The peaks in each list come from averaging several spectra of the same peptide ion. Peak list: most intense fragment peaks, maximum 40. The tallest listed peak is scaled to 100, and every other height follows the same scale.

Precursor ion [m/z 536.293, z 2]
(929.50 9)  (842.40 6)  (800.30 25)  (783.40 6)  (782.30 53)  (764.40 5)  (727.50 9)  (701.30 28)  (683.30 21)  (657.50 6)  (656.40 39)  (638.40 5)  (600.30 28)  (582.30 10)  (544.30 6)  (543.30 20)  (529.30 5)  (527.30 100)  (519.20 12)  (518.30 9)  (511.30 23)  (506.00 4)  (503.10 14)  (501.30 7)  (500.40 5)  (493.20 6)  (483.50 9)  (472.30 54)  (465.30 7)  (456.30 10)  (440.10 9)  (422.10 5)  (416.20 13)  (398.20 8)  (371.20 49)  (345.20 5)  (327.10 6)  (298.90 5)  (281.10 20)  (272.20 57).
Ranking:
* AASDALATVPR [secure, 99%]
Mods: none
Calculated mass: 1070.5720 Da
Intensity explained: 84%
Backbone bonds with an ion: 8 of 10
Source protein: NAD-dependent malic enzyme (mae2, P40375)
Residues: 490-500
Organism: Schizosaccharomyces pombe
Residues whose order the peaks leave open: P10-R11
Matched peaks: 272.20: y2+, 327.10: b4-H2O+, 345.20: b4+, 371.20: y3+, 398.20: b5-H2O+, 416.20: b5+, 456.30: y9-H2O++, 465.30: y9++, 472.30: y4+, 511.30: b6-H2O+, 527.30: p-H2O++, 529.30: b6+, 543.30: y5+, 544.30: y5+ isotope, 582.30: b7-H2O+, 600.30: b7+, 638.40: y6-H2O+, 656.40: y6+, 657.50: y6+ isotope, 683.30: b8-H2O+, 701.30: b8+, 727.50: y7+, 782.30: b9-H2O+, 800.30: b9+, 842.40: y8+, 929.50: y9+

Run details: Sample species: Schizosaccharomyces pombe. Peptides were fragmented with CID. Low-resolution MS/MS; allow 0.5 m/z on fragment masses.